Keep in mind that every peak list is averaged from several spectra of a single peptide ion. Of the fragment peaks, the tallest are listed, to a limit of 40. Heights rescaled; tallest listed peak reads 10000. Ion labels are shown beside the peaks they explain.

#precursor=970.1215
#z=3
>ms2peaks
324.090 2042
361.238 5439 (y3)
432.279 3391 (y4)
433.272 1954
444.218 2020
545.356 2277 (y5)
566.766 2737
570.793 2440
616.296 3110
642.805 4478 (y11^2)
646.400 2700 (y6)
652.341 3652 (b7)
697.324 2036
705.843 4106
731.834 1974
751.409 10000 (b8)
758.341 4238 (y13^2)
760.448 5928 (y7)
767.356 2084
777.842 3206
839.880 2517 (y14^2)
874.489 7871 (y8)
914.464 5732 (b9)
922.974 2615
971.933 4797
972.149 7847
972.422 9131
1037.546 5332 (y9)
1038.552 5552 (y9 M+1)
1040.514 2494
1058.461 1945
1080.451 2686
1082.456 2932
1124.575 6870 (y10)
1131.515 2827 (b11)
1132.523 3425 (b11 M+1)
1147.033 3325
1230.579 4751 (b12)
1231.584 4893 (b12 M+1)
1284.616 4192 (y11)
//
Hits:
* GPVLGPMVYGC[Carbamidomethyl]VYC[Carbamidomethyl]AC[Carbamidomethyl]SYNNTLATLK [99%]
PTMs: carbamidomethylation on C11, carbamidomethylation on C14 and carbamidomethylation on C16
Chemical formula: C127H198N32O38S4
Calculated monoisotopic mass: 2907.3428 Da
Order taken from the database: G1-M7, G10-C11, C14-A15, T24-K26

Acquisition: Sample origin: Zea mays. The fragments were produced by CID.